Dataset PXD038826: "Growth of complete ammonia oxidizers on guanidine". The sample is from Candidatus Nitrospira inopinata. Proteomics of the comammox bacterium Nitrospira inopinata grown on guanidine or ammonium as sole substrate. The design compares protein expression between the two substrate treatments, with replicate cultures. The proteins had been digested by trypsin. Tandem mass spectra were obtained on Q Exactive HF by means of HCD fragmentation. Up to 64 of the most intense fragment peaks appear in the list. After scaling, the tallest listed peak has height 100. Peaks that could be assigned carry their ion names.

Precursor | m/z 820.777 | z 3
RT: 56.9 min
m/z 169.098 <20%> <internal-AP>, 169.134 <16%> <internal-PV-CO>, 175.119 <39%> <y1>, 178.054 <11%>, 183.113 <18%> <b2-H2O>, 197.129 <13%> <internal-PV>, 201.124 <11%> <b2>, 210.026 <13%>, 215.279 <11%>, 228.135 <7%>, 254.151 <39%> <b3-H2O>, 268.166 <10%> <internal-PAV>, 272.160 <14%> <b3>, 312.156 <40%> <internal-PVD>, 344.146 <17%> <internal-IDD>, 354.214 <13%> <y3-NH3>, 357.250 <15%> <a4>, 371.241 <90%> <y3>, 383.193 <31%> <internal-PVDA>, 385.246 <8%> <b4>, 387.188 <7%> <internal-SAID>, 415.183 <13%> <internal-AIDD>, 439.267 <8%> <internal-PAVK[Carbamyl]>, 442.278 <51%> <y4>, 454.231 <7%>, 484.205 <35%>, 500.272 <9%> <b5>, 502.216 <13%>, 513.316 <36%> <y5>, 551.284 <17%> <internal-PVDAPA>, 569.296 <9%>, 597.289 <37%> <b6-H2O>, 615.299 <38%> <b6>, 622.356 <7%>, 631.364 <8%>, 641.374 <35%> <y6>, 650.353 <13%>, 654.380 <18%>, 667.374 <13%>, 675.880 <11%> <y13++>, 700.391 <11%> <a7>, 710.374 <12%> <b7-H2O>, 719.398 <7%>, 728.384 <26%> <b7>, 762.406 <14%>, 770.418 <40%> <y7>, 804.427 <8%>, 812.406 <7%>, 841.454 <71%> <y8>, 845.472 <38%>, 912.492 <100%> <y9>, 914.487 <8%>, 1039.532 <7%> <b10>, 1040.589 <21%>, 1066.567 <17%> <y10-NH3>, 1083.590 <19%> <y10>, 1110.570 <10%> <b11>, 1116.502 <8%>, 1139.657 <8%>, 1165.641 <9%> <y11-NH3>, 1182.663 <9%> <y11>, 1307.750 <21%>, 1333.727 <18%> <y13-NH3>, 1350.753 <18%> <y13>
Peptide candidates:
* LSAIDDIPVDAPAVK[Carbamyl]AAEQAAPVR | 0.90
Formula: C107H178N30O36
Theoretical neutral mass: 2459.3020 Da
Intensity explained: 77%
Bond coverage: 18 of 23
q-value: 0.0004
Protein's organism: Candidatus Nitrospira
Order not fixed by the main ion series: L1-S2, P8-D10, P12-A13, P22-V23